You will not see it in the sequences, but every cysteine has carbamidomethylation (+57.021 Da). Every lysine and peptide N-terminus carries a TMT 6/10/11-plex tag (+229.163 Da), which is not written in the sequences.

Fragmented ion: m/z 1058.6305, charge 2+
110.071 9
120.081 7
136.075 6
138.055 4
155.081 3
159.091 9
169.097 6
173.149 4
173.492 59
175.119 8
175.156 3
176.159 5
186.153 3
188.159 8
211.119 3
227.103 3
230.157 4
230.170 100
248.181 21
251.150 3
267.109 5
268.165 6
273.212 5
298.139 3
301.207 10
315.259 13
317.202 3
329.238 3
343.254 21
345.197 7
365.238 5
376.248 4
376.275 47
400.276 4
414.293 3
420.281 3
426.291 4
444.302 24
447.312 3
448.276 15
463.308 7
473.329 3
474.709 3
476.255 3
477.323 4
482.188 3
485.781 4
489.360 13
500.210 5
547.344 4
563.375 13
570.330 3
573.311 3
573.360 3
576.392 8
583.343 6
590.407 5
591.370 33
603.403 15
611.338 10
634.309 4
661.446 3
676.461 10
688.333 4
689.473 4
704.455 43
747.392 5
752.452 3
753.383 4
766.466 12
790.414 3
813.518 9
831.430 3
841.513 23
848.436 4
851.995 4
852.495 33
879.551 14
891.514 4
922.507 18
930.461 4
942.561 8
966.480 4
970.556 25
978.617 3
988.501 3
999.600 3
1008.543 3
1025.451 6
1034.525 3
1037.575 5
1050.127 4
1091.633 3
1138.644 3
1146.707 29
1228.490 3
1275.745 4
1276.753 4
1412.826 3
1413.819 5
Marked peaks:
110.071  Imm-H
120.081  Imm-F
136.075  Imm-Y
230.170  intact tag
268.165  PAV internal
298.139  EPA internal
315.259  a1
343.254  b1
376.275  y1
426.291  b2-H2O
444.302  b2
489.360  y2
563.375  a3
573.360  b3-H2O
591.370  b3
603.403  y3
676.461  a4
704.455  b4
766.466  y4
813.518  a5
841.513  b5
879.551  y5
942.561  a6
970.556  b6
978.617  y6
1050.127  precursor-NH3++
1138.644  b8
1146.707  y8
1275.745  y9
1276.753  y9 isotope
First choice: LTFLHEPAVLYNLK - 99%
PTMs: only the fixed ones
Calculated mass: 2115.2498 Da
Mass error: -1.6 ppm
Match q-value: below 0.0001
Measured neutral mass: 2115.246 Da
Order not fixed by the main ion series: P7-A8

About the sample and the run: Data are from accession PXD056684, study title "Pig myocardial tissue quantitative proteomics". This sample is of Sus scrofa domesticus origin. Sample conditions: strain: Large White; material: myocardial tissue. Cleavage enzyme: trypsin. Fragmentation by HCD; spectra measured on Orbitrap Fusion.